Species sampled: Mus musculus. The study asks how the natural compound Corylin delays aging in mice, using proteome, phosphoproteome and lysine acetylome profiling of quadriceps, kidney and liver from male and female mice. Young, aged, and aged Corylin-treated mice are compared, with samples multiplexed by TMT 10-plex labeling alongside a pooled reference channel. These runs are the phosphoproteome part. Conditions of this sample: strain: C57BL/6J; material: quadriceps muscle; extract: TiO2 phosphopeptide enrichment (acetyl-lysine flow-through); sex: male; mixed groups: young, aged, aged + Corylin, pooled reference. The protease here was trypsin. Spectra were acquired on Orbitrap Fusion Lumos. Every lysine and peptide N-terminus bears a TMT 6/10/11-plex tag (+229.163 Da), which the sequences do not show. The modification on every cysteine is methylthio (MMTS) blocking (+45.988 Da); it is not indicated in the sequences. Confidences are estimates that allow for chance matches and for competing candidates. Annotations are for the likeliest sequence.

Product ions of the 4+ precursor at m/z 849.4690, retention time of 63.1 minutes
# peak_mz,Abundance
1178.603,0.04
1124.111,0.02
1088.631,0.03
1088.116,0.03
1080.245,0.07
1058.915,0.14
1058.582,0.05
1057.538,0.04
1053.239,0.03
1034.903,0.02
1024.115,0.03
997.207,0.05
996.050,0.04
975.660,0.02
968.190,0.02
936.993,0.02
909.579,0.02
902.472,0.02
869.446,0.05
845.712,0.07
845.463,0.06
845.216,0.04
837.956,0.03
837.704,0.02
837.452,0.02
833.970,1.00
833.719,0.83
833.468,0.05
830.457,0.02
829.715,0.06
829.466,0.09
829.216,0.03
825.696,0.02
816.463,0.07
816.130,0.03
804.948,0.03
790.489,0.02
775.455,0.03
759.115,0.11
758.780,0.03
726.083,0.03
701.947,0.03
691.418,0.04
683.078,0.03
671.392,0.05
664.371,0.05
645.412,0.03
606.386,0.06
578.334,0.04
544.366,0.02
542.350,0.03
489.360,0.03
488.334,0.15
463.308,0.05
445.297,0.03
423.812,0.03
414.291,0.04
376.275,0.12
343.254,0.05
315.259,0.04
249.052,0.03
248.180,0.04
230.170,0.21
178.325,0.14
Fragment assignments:
| m/z | ion |
|---|---|
| 230.170 | tag ion |
| 488.334 | y4 2+ |
| 376.275 | y1 |
| 845.712 | precursor-NH3 4+ 2nd isotope |
| 606.386 | y9 3+ |
| 845.463 | precursor-NH3 4+ isotope |
| 833.468 | precursor-CH4SO 4+ |
| 343.254 | b1 |
| 671.392 | b4 |
| 1057.538 | b8-CH4SO |
| 414.291 | b2 |
| 845.216 | precursor-NH3 4+ |
| 315.259 | a1 |
| 542.350 | b3 |
| 758.780 | y13 3+ |
| 423.812 | y3 2+ |
| 489.360 | y2 |
| 975.660 | y4 |
Sequence: LAQESTM(ox)DVENDKQQLDEKLK - almost certain, 99%
Elemental formula: C134[13C]16H252N32[15N]4O49S | Calculated mass: 3393.8473 Da | Share of listed intensity explained: 24% | Protein: Myosin-1 (Myh1, Q5SX40) | Taxon: Mus musculus | Order not shown by the fragments: S5-D8, V9-D12, K13-D17